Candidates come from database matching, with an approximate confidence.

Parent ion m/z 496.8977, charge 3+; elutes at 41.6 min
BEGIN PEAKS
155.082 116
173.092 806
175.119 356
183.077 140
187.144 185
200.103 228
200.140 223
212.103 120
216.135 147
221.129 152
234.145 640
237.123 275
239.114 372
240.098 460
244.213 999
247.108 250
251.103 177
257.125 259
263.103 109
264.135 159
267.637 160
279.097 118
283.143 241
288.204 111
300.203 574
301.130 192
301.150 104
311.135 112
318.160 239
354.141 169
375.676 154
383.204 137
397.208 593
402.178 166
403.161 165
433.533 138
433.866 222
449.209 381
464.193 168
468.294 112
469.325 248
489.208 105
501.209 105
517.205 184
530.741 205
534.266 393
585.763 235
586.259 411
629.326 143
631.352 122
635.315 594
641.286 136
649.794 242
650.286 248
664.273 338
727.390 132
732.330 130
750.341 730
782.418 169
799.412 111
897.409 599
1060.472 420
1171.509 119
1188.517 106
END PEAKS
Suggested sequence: TAQQYFDTHYSK [very high]
Modified residues: none; Monoisotopic mass: 1487.6681 Da; Precursor mass error: +2.1 ppm; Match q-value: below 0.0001; Source protein: Small glutamine-rich tetratricopeptide repeat-containing protein (EHI_146980, C4M8S9); Location: 35-46; Organism: Entamoeba histolytica
Interpreted peaks:
234.145,y2
397.208,y3
534.266,y4
267.637,y4++
635.315,y5
318.160,y5++
750.341,y6
375.676,y6++
897.409,y7
449.209,y7++
1060.472,y8
530.741,y8++
173.092,b2
301.150,b3
216.135,y2-H2O
732.330,y6-H2O
1171.509,y9-NH3
585.763,y9-H2O++
586.259,y9-NH3++
649.794,y10-H2O++
650.286,y10-NH3++
155.082,b2-H2O
283.143,b3-H2O
200.103,int. AQ
239.114,int. TH
251.103,int. YS
257.125,int. QQ
263.103,int. FD
301.130,int. HY
354.141,int. DTH
402.178,int. THY
489.208,int. THYS
501.209,int. FDTH
517.205,int. DTHY

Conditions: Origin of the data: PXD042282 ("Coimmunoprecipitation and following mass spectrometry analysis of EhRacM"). Sample from Entamoeba histolytica HM-1:IMSS. Conditions of this sample: strain: HM-1:IMSS; material: trophozoites; genotype: HA-EhRacM overexpression; treatment: DSP crosslinking; medium: BIS medium; extract: anti-HA co-immunoprecipitation eluate. Protease used: trypsin. The spectra were recorded on Orbitrap Fusion Lumos.